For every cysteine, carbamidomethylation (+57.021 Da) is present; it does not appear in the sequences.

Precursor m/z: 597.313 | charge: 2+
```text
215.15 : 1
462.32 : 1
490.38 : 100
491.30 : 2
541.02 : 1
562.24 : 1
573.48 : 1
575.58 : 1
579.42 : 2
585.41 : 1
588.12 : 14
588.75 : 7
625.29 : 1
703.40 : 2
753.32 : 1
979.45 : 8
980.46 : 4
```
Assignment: LTPEQYSVTR - 99%
Modified residues: none; Calculated monoisotopic mass: 1192.6088 Da
Peak labels: 462.32 (y4), 979.45 (y8), 490.38 (y8²⁺), 215.15 (b2), 588.12 (parent-H2O²⁺), 980.46 (y8 isotope)

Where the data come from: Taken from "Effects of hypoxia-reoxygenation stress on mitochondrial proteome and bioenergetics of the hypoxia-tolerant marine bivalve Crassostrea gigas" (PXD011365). The sample is from Magallana gigas. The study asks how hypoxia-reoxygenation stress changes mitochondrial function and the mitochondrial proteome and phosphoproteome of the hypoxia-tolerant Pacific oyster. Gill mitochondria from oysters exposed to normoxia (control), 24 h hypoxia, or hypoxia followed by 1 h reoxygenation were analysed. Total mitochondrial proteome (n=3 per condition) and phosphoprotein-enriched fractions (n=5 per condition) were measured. Experimental condition: material: gill mitochondria; extract: phosphoprotein-enriched mitochondrial proteins. The digest was prepared with trypsin. Fragment masses are of low resolution, good to about 0.5 m/z.